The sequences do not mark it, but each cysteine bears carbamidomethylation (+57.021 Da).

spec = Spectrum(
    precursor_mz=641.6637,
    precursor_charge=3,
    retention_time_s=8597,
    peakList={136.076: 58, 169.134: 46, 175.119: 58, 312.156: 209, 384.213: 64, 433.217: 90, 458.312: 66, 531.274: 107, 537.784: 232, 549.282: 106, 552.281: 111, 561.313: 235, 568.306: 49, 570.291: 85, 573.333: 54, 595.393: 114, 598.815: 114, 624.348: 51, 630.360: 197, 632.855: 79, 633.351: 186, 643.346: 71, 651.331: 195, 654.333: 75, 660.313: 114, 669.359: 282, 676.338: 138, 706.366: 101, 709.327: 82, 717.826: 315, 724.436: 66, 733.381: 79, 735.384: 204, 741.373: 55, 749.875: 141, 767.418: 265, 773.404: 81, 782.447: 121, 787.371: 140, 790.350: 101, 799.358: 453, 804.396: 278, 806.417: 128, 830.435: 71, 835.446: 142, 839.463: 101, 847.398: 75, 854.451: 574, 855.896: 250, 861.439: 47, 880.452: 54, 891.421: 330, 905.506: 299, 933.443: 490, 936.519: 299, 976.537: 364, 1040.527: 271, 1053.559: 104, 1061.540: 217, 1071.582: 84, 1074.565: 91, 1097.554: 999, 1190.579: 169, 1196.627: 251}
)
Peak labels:
m/z 169.13: a2
m/z 175.12: y1
m/z 312.16: b3
m/z 384.21: y7++
m/z 458.31: y4
m/z 549.28: y10++
m/z 573.33: y5
m/z 598.82: y11++
m/z 630.36: y6
m/z 654.33: y12-NH3++
m/z 706.37: y13++
m/z 749.88: y14++
m/z 767.42: y7
m/z 806.42: y15++
m/z 854.45: y8
m/z 1040.53: y9
m/z 1097.55: y10
m/z 1196.63: y11
What it could be:
1. [Delta:H(2)C(2)]-LGDLSSQVGWSHGDLVAR: medium
Measured neutral mass: 1921.969 Da

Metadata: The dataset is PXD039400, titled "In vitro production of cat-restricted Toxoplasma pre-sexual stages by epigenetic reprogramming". Organisms in this study: Homo sapiens and Toxoplasma gondii RH. The sample: strain: RH AP2XII-1 mAID / AP2XI-2 mAID; material: infected human foreskin fibroblast cells; genotype: AP2XII-1 and AP2XI-2 conditional double knockdown (auxin-inducible degron); treatment: indole-3-acetic acid (AP2 depletion); time: 48 h; medium: DMEM with 10% fetal bovine serum. For digestion, trypsin was used. Mass spectrometer used: Q Exactive HF.